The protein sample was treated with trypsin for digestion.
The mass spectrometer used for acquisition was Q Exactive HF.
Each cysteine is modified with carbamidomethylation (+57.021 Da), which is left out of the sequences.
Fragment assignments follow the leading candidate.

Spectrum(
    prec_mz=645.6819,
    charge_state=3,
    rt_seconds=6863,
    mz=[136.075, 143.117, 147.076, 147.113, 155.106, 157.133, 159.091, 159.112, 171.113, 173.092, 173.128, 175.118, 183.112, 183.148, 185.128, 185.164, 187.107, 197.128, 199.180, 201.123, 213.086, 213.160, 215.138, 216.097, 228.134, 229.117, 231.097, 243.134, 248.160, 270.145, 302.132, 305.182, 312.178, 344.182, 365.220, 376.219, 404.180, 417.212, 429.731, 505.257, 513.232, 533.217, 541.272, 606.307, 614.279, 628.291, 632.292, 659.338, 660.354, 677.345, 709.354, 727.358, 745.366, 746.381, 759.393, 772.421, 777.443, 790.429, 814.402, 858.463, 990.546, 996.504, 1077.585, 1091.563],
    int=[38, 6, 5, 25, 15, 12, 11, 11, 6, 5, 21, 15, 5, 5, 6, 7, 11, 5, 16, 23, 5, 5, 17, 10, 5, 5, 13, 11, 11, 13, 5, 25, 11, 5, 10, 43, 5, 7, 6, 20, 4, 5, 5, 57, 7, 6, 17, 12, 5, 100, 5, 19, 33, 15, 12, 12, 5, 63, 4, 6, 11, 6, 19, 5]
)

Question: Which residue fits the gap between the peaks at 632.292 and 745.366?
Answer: The gap equals 113.074 and corresponds to leucine or isoleucine (L/I), which has a residue mass of 113.084.

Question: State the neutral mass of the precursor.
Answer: 1934.024 Da, i.e. (m/z − 1.00728) × 3.

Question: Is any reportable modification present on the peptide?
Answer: The answer is no.

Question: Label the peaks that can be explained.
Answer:
y1 +K	147.113
y2 +T	248.160
y3 +G	305.182
y4 +A	376.219
y5 +E	505.257
y6 +T	606.307
y7 +A	677.345
y8 +L	790.429
y10 +SL	990.546
y11 +S	1077.585
b2 +VS	187.107
b6	632.292
b7 +L	745.366
b8 +I	858.463
y7-H2O	659.338
y8-H2O	772.421
b6-H2O	614.279
b7-H2O	727.358
a2	159.112
internal LA-CO	157.133
internal AT	173.092
internal IS-CO	173.128
internal IS-H2O	183.112
internal LA	185.128
internal IS	201.123
internal TE-H2O	213.086
internal EL-CO	215.138
internal SQ	216.097
internal TE	231.097
internal EL	243.134
internal ATE	302.132
internal TEL	344.182
internal SSQT	404.180

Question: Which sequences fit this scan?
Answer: {"VSSQTELISSLLATEAGTK": "firm"}

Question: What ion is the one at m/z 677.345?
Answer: Peak at m/z 677.345, assigned y7: the last 7 residues (ATEAGTK), charge 1+.

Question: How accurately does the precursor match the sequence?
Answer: The deviation from the calculated m/z of 645.6809 is +1.6 ppm.

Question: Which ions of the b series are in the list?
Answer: b2, b6, b7 and b8.

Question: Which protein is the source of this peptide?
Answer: Inositol-1-monophosphatase (LOC100817591, I1MFP3), residues 149 to 167; number of other genes with the same peptide: 3.